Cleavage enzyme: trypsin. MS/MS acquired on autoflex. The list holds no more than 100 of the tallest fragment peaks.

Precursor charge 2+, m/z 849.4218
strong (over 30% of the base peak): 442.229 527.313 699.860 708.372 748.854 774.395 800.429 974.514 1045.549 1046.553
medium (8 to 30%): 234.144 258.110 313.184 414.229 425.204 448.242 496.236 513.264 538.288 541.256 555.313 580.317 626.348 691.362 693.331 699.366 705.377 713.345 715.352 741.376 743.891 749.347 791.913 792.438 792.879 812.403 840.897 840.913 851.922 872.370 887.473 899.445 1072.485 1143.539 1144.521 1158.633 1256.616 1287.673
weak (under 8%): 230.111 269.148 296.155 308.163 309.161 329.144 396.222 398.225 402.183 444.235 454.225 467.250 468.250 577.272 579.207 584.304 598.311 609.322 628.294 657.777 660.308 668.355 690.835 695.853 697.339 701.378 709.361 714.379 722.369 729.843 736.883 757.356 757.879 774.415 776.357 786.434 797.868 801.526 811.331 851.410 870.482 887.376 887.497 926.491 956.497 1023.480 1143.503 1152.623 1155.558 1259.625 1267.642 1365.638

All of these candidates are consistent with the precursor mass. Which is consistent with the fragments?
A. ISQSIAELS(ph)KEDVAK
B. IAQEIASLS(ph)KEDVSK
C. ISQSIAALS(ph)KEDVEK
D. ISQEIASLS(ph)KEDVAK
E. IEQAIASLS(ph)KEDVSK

Best fit: B

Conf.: 99%
Assigned peaks: QE-CO internal at 230.111, y2 at 234.144, QE internal at 258.110, b3-NH3 at 296.155, b3 at 313.184, AQE internal at 329.144, b4-NH3 at 425.204, b4 at 442.229, y4 at 448.242, b5-NH3 at 538.288, b5 at 555.313, y5 at 577.272, b6-NH3 at 609.322, b6 at 626.348, y12^2 at 693.331, y6 at 705.377, y13-H3PO4^2 at 708.372, y14-H3PO4^2 at 743.891, y13-NH3^2 at 748.854, y13^2 at 757.356, y7-H3PO4 at 774.395, b14^2 at 776.357, y14^2 at 792.879, p-H3PO4^2 at 800.429, p-NH3^2 at 840.913, y7 at 872.370, y8-H3PO4 at 887.473, y9-H3PO4 at 974.514, y10-H3PO4 at 1045.549, y10-H3PO4 isotope at 1046.553, y9 at 1072.485, y10 at 1143.539, b11-H3PO4 at 1152.623, y11-H3PO4 at 1158.633, y11 at 1256.616, b12-H3PO4 at 1267.642, y12-H3PO4 at 1287.673, b12 at 1365.638